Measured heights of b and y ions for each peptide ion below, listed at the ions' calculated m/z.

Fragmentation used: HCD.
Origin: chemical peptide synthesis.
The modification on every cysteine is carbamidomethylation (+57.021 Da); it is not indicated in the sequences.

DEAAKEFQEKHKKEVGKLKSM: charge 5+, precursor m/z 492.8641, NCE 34
150.058 : 360 y1
237.090 : 340 y2
239.638 : 30 y4²⁺
245.077 : 1000 b2
303.686 : 30 y5²⁺
316.114 : 160 b3
332.197 : 50 y6²⁺
365.185 : 140 y3
381.731 : 220 y7²⁺
383.234 : 50 y10³⁺
387.151 : 50 b4
428.920 : 190 y11³⁺
446.252 : 60 y8²⁺
471.618 : 140 y12³⁺
478.269 : 210 y4
510.300 : 160 y9²⁺
514.633 : 100 y13³⁺
557.319 : 220 y14³⁺
574.347 : 170 y10²⁺
606.342 : 320 y15³⁺
642.876 : 250 y11²⁺
649.356 : 460 y16³⁺
663.386 : 220 y6
692.054 : 410 y17³⁺
706.924 : 60 y12²⁺
715.733 : 110 y18³⁺
762.454 : 110 y7
771.445 : 90 y13²⁺
835.475 : 30 y14²⁺
891.497 : 70 y8
909.009 : 40 y15²⁺
1019.592 : 30 y9

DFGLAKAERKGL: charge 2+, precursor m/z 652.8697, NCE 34
132.102 : 40 y1
263.103 : 330 b2
317.218 : 60 y3
320.124 : 1000 b3
401.251 : 110 y7²⁺
433.208 : 160 b4
436.769 : 210 y8²⁺
473.319 : 120 y4
493.311 : 120 y9²⁺
494.764 : 10 b9²⁺
504.245 : 60 b5
521.822 : 430 y10²⁺
558.812 : 80 b10²⁺
587.322 : 50 b11²⁺
595.356 : 380 y11²⁺
602.362 : 160 y5
673.399 : 670 y6
703.377 : 30 b7
801.494 : 580 y7
832.420 : 20 b8
872.531 : 740 y8
985.615 : 80 y9
988.521 : 10 b9
1042.637 : 210 y10

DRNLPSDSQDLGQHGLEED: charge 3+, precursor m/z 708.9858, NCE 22
134.045 : 294 y1
263.087 : 294 y2
392.130 : 118 y3
399.691 : 59 b7²⁺
442.691 : 29 y8²⁺
443.207 : 118 b8²⁺
499.262 : 382 b4
507.236 : 59 b9²⁺
556.746 : 29 y10²⁺
564.749 : 235 b10²⁺
621.291 : 147 b11²⁺
649.802 : 29 b12²⁺
683.347 : 59 b6
699.294 : 59 y6
782.361 : 59 b14²⁺
798.374 : 147 b7
810.872 : 118 b15²⁺
813.848 : 88 y15²⁺
867.414 : 735 b16²⁺
884.374 : 294 y8
885.406 : 147 b8
931.935 : 1000 b17²⁺
996.456 : 412 b18²⁺
997.458 : 177 y9
1013.465 : 29 b9
1112.485 : 118 y10
1128.492 : 147 b10

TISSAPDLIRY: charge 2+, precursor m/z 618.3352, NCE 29
215.139 : 350 b2
302.171 : 70 b3
338.182 : 30 y2
388.719 : 110 y6²⁺
451.266 : 20 y3
460.240 : 20 b5
564.350 : 70 y4
679.377 : 20 y5
776.430 : 600 y6
847.467 : 100 y7
934.499 : 150 y8
1021.531 : 1000 y9

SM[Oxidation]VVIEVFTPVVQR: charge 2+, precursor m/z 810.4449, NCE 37
175.119 : 190 y1
235.075 : 1000 b2
303.178 : 50 y2
334.143 : 770 b3
402.246 : 40 y3
433.212 : 180 b4
546.296 : 20 b5
598.367 : 230 y5
675.338 : 20 b6
699.415 : 130 y6
846.483 : 290 y7
945.552 : 230 y8
1074.594 : 320 y9
1187.678 : 340 y10
1286.747 : 130 y11
1385.815 : 50 y12

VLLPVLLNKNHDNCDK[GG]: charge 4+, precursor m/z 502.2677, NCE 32
213.160 : 1000 b2
261.156 : 240 y1
326.244 : 80 b3
376.183 : 70 y2
423.297 : 140 b4
451.675 : 10 y6²⁺
522.365 : 30 b5
560.942 : 280 y13³⁺
572.744 : 90 y8²⁺
598.637 : 20 y14³⁺
629.765 : 130 y9²⁺
650.256 : 40 y4
686.307 : 320 y10²⁺
742.849 : 220 y11²⁺
765.283 : 20 y5
792.383 : 150 y12²⁺
840.910 : 310 y13²⁺
902.342 : 60 y6
1016.385 : 20 y7
1144.480 : 40 y8
1258.523 : 40 y9
1371.607 : 20 y10

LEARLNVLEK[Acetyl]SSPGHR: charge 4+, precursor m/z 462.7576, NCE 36
175.119 : 300 y1
233.630 : 240 y4²⁺
243.134 : 110 b2
277.146 : 50 y5²⁺
312.178 : 70 y2
349.203 : 30 b6²⁺
369.199 : 200 y3
398.737 : 20 b7²⁺
405.714 : 60 y7²⁺
455.279 : 120 b8²⁺
466.252 : 1000 y4
470.272 : 50 b4
526.778 : 10 y9²⁺
553.284 : 340 y5
640.316 : 650 y6
697.399 : 230 b6
796.468 : 440 b7
810.422 : 220 y7
909.552 : 90 b8
939.464 : 180 y8
1038.594 : 50 b9
1052.548 : 10 y9

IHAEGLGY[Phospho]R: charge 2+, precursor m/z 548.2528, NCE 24
175.119 : 30 y1
251.150 : 560 b2
322.187 : 170 b3
451.230 : 80 b4
475.170 : 70 y3
491.711 : 780 y8²⁺
508.251 : 20 b5
588.254 : 30 y4
621.336 : 50 b6
645.276 : 160 y5
774.318 : 140 y6
845.355 : 1000 y7
982.414 : 30 y8

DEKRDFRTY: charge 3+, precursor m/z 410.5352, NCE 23
182.081 : 23 y1
245.077 : 114 b2
265.140 : 68 b4²⁺
322.654 : 182 b5²⁺
429.217 : 159 y6²⁺
439.230 : 23 y3
493.264 : 1000 y7²⁺
557.786 : 227 y8²⁺
586.298 : 159 y4

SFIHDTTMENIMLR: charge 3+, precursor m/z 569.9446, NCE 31
175.119 : 320 y1
235.108 : 520 b2
266.667 : 20 y4²⁺
288.203 : 530 y2
348.192 : 260 b3
388.210 : 40 y6²⁺
419.243 : 1000 y3
485.251 : 120 b4
504.254 : 40 y8²⁺
532.328 : 400 y4
554.778 : 660 y9²⁺
600.278 : 160 b5
612.292 : 860 y10²⁺
646.370 : 840 y5
680.821 : 280 y11²⁺
701.325 : 190 b6
737.363 : 1000 y12²⁺
767.357 : 70 b13²⁺
775.413 : 530 y6
802.373 : 350 b7
810.897 : 320 y13²⁺
906.454 : 280 y7
933.413 : 140 b8
1007.501 : 490 y8
1062.456 : 140 b9
1108.549 : 650 y9
1176.499 : 140 b10
1223.576 : 270 y10

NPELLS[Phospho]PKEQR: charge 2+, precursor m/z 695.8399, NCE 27
175.119 : 180 y1
212.103 : 310 b2
303.178 : 560 y2
341.146 : 340 b3
412.687 : 50 y6²⁺
432.220 : 130 y3
454.230 : 400 b4
525.771 : 190 y8²⁺
567.314 : 160 b5
590.292 : 870 y9²⁺
638.818 : 1000 y10²⁺
657.368 : 870 y5
824.366 : 340 y6
937.450 : 370 y7
1050.534 : 330 y8
1088.502 : 200 b9